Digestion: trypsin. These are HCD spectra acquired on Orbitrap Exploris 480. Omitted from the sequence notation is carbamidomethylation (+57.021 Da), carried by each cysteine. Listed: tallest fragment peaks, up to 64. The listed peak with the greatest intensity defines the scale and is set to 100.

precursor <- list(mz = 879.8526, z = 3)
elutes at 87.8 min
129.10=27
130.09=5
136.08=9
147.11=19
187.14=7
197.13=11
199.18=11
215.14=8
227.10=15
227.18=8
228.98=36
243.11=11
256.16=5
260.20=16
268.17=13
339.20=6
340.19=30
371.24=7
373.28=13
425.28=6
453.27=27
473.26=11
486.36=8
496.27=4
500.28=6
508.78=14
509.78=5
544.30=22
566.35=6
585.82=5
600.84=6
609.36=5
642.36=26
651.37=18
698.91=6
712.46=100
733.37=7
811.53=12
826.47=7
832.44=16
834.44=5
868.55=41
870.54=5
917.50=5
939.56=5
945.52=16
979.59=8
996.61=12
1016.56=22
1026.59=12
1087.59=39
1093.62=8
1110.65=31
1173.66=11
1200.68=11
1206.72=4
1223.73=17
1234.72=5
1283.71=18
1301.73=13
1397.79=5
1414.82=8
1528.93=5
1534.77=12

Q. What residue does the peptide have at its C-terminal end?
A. Lysine (K).

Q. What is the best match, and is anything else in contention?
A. KPVMNYVLAALTLLNQGVPEIIIK
How sure: 0.99

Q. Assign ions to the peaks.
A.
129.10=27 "y1-H2O"
130.09=5 "y1-NH3"
136.08=9 "Y immonium"
147.11=19 "y1"
187.14=7 "y3++"
197.13=11 "internal PV"
199.18=11 "internal LL-CO"
215.14=8 "internal LT"
227.10=15 "internal PE"
227.18=8 "internal LL"
228.98=36 "unassigned"
243.11=11 "internal NQ"
256.16=5 "internal LAA"
260.20=16 "y2"
268.17=13 "unassigned"
339.20=6 "unassigned"
340.19=30 "internal PEI"
371.24=7 "unassigned"
373.28=13 "y3"
425.28=6 "unassigned"
453.27=27 "internal PEII"
473.26=11 "b8++"
486.36=8 "y4"
496.27=4 "unassigned"
500.28=6 "unassigned"
508.78=14 "b9++"
509.78=5 "unassigned"
544.30=22 "b10++"
566.35=6 "internal PEIII"
585.82=5 "unassigned"
600.84=6 "b11++"
609.36=5 "unassigned"
642.36=26 "b12-H2O++"
651.37=18 "b12++"
698.91=6 "b13-H2O++"
712.46=100 "y6"
733.37=7 "b6"
811.53=12 "y7"
826.47=7 "unassigned"
832.44=16 "b7"
834.44=5 "unassigned"
868.55=41 "y8"
870.54=5 "unassigned"
917.50=5 "unassigned"
939.56=5 "unassigned"
945.52=16 "b8"
979.59=8 "y9-NH3"
996.61=12 "y9"
1016.56=22 "b9"
1026.59=12 "unassigned"
1087.59=39 "b10"
1093.62=8 "y10-NH3"
1110.65=31 "y10"
1173.66=11 "unassigned"
1200.68=11 "b11"
1206.72=4 "unassigned"
1223.73=17 "y11"
1234.72=5 "unassigned"
1283.71=18 "b12-H2O"
1301.73=13 "b12"
1397.79=5 "b13-NH3"
1414.82=8 "b13"
1528.93=5 "unassigned"
1534.77=12 "unassigned"